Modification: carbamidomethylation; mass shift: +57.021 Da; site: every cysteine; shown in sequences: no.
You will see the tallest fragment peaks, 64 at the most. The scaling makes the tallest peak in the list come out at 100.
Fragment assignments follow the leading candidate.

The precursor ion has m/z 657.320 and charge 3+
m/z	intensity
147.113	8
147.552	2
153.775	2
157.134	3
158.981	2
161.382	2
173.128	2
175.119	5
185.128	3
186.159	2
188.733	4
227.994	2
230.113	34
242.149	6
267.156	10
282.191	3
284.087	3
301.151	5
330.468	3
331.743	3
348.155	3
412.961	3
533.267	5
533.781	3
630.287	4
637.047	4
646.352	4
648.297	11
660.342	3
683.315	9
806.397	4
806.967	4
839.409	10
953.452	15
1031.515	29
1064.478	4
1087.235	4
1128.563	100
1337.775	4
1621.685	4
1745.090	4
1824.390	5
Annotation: b2 = 230.11; y8 = 953.45; b6 = 648.30; y7 = 839.41; y5 = 683.32; y1 = 147.11; internal YLQQ = 533.27; b3 = 301.15; b6-18 = 630.29; y9-17 = 1064.48; internal PSY = 348.16
Sequence: TQAPSYLQQNGVQNYMK (high)
Monoisotopic mass: 1968.9364 Da
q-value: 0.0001
Protein match: Cullin-5 (Cul5, Q9D5V5)
Residues: 216-232
Taxon: Mus musculus
Order not shown by the fragments: T1-Q2, P4-Y6, L7-Q9, G11-V12, Q13-M16

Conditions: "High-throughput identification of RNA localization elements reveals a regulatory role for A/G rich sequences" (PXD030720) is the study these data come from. The biological source of the sample is Mus musculus. Sample conditions: material: RNA pull-down eluate from differentiated neuronal cell lysate; extract: desthiobiotinylated RNA affinity purification. The proteins were cleaved with trypsin. Instrument | Q Exactive HF. Fragment peaks have been charge-reduced to 1+ wherever their charge could be determined.